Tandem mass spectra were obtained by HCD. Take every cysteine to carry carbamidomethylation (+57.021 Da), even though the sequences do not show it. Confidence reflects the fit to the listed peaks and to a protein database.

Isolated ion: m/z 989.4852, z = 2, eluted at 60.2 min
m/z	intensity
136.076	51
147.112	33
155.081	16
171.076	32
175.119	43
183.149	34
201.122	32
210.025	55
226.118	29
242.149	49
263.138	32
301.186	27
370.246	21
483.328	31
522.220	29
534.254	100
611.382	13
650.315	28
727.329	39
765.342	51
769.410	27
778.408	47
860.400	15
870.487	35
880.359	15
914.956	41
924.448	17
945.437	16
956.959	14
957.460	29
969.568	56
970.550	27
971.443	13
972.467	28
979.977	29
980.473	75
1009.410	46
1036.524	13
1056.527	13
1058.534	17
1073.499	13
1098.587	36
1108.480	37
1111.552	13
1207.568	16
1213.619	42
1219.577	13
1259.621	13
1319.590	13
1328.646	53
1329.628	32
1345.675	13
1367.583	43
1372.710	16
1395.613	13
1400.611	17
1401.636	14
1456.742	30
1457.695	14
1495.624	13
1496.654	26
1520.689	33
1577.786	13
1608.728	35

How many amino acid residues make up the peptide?
It has 17 residues.

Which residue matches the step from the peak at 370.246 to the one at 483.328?
The observed gap, 113.082, agrees with the residue mass of leucine or isoleucine (L/I), 113.084.

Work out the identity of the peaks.
522.220 y5, 650.315 y6 +K, 765.342 y7 +D, 880.359 y8 +D, 1009.410 y9 +E, 1108.480 y10 +V, 1367.583 y12 +CV, 1495.624 y13 +Q, 1608.728 y14 +I, 370.246 b3 +KLQ, 483.328 b4 +I, 611.382 b5 +Q, 870.487 b7 +CV, 1098.587 b9 +VE, 1213.619 b10 +D, 1328.646 b11 +D, 1456.742 b12 +K, 778.408 b13^2+ +V, 914.956 b16^2+ +GTD, 769.410 b13-H2O^2+, 980.473 precursor-H2O^2+, 242.149 internal-LQ

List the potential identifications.
  KLQIQCVVEDDKVGTDM, 0.99

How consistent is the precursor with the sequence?
The theoretical m/z is 989.4846, which gives an error of +0.6 ppm.

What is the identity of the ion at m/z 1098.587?
Assignment for m/z 1098.587: b9, i.e. the first 9 residues (KLQIQCVVE), charge 1+.

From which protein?
Elongation factor 1-beta (EEF1B2, P24534), residues 186 to 202.

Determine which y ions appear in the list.
y5, y6, y7, y8, y9, y10, y12, y13 and y14.